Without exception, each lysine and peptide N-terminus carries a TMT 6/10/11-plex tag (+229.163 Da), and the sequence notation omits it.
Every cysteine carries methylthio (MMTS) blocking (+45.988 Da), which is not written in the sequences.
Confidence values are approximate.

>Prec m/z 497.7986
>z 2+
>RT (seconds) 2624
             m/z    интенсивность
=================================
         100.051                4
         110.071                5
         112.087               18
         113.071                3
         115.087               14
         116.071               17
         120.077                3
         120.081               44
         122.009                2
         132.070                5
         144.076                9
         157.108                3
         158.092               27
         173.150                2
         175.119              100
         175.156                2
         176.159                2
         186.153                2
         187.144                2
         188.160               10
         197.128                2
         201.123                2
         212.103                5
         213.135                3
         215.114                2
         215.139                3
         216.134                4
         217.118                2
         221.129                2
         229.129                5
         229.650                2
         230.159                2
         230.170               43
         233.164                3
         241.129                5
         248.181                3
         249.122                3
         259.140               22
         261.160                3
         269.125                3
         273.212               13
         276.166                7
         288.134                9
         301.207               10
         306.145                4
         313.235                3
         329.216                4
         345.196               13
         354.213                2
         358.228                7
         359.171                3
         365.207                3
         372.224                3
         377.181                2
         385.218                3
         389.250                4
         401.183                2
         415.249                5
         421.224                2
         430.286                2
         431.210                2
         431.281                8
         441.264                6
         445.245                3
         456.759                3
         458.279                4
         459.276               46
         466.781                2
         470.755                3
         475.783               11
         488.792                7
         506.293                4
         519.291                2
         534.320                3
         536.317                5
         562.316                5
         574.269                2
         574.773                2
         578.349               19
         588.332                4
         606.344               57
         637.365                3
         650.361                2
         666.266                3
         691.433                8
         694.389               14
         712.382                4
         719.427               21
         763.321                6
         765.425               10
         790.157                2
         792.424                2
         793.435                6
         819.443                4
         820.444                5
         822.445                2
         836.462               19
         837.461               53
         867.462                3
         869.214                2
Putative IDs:
1. AGTFLTR | secure
Chemical formula: C42[13C]4H76N11[15N]O12 | Theoretical neutral mass: 993.5810 Da | Precursor mass error: +1.6 ppm | From protein: Laminin subunit alpha-2 (LAMA2, G1SX80) | Protein positions: 336-342 | Precursor neutral mass: 993.583 Da
Matched peaks: y1+ at 175.119; b4+ at 606.344; b3+ at 459.276; immonium F at 120.081; intact tag at 230.170; y1-NH3+ at 158.092; y2-NH3+ at 259.140; b5+ at 719.427; a4+ at 578.349; immonium R-NH3 at 112.087; y6+ at 694.389; a1+ at 273.212; b1+ at 301.207; internal GTF-H2O at 288.134; a5+ at 691.433; a3+ at 431.281; b2+ at 358.228; y2+ at 276.166; precursor-H2O++ at 488.792; b3-H2O+ at 441.264; y4+ at 536.317; y3+ at 389.250; internal GTF at 306.145; b4-H2O+ at 588.332; internal LT at 215.139; internal FL-CO at 233.164; y1-H2O+ at 157.108; internal TF at 249.122; y5+ at 637.365; y3-NH3+ at 372.224; internal FL at 261.160; internal TF-CO at 221.129; internal LT-CO at 187.144; y4-NH3+ at 519.291; internal LT-H2O at 197.128

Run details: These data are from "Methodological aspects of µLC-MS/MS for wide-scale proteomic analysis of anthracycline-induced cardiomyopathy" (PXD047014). Material from Oryctolagus cuniculus was analysed. Proteolysis was carried out with trypsin. Spectra were recorded on Q Exactive using HCD fragmentation.